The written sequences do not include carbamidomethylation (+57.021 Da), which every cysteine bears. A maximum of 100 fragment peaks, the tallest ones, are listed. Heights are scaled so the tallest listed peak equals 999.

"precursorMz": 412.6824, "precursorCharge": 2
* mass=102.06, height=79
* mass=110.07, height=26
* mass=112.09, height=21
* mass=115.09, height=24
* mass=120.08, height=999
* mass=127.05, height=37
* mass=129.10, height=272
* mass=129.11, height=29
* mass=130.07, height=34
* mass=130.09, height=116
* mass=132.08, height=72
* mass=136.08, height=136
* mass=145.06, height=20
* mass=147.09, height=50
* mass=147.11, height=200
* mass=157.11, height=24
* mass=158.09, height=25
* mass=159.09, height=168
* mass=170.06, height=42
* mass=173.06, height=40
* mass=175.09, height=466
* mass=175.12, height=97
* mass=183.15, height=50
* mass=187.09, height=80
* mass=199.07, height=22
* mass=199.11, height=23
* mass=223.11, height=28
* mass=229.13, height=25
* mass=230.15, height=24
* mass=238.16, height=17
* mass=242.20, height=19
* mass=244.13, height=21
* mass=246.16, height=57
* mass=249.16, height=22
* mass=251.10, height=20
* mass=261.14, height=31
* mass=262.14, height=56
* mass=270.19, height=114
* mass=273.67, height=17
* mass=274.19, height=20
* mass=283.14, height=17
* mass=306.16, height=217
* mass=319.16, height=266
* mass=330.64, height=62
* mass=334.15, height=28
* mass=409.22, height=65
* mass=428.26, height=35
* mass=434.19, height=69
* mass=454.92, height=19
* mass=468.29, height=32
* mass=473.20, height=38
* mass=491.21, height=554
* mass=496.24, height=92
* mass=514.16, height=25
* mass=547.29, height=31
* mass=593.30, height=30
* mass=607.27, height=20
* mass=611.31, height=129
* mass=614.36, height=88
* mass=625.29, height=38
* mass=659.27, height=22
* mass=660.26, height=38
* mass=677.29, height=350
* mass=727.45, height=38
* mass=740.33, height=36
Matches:
#1 FWGDGDK [0.99]
PTMs: none
Elemental formula: C38H49N9O12
Monoisotopic mass: 823.3501 Da
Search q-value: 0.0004
Protein's organism: Saccharomyces cerevisiae
Termini: one end was not made by the enzyme
Stretches of unproven order: none
Fragment matches:
120.08,Imm-F
491.21,y5
677.29,y6
129.10,y1-H2O
319.16,y3
306.16,a2
147.11,y1
159.09,Imm-W
130.09,y1-NH3
434.19,y4
330.64,y6-NH3^2+
262.14,y2
173.06,int(GD)
660.26,y6-NH3
473.20,y5-H2O
334.15,b2
659.27,y6-H2O
145.06,int(GD-CO)

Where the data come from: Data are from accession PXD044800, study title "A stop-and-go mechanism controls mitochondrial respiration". The sample originates from Saccharomyces cerevisiae. Recorded for this sample: material: mitochondria. Proteins were digested with trypsin. Data acquired on Orbitrap Exploris 480.